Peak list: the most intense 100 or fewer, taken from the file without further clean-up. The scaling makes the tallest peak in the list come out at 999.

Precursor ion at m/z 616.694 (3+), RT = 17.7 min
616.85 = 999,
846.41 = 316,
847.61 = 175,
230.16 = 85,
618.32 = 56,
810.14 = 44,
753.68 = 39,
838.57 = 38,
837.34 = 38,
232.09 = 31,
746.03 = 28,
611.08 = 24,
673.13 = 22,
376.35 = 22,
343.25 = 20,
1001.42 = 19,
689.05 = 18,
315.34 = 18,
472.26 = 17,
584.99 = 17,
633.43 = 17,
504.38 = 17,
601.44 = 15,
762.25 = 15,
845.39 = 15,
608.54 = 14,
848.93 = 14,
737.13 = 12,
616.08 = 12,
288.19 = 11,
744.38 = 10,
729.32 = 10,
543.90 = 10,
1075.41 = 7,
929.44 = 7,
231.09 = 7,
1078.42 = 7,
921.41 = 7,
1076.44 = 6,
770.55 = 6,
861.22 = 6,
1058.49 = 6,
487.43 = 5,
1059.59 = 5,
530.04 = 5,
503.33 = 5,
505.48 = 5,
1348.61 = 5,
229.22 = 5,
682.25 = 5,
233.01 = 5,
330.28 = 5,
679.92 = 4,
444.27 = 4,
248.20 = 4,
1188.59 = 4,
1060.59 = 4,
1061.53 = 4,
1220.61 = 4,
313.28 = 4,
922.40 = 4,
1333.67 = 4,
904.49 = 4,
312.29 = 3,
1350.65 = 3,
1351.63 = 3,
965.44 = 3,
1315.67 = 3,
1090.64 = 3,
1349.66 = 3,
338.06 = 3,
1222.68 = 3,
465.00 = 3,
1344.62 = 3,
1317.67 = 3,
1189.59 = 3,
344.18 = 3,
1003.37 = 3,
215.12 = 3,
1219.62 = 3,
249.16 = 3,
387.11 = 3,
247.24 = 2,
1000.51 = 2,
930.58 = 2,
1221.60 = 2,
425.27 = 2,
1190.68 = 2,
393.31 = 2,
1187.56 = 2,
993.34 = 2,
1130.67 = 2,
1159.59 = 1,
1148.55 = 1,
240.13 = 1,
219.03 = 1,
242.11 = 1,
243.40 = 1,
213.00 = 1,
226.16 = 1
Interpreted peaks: y1 = 376.35, y2 = 504.38, y3 = 633.43, y7^2 = 689.05, y8^2 = 753.68, b1 = 343.25, b2 = 472.26, b3 = 601.44, b4 = 729.32, b5^2 = 543.90, b6^2 = 608.54, b7^2 = 673.13, b8^2 = 737.13, a1 = 315.34, y2 13C = 505.48
Matches:
1) [+229.1629]-IEEQK[+229.1629]EEQK[+229.1629] (near certain, 99%)
Formula: C72[13C]12H141N16[15N]3O26
Cleavages seen: 8 of 8
From protein: Cell division cycle and apoptosis regulator protein 1 (Ccar1, Q8CH18)
Protein positions: 669-677
Taxon: Mus musculus
Precursor neutral mass: 1847.060 Da
Order not shown by the fragments: none

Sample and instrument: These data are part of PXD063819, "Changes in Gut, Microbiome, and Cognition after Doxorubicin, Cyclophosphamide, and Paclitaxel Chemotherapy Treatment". The analysed material came from Mus musculus. Mice were treated with chemotherapy (doxorubicin, cyclophosphamide and paclitaxel) to relate intestinal inflammation, gut microbiome changes and cognitive changes. Proteins were quantified in one TMT multiplex combining treated and control samples, split into basic-pH super-fractions. Proteolysis: trypsin. The instrument in this experiment was Orbitrap Eclipse. Fragment m/z values are accurate only to about 0.5.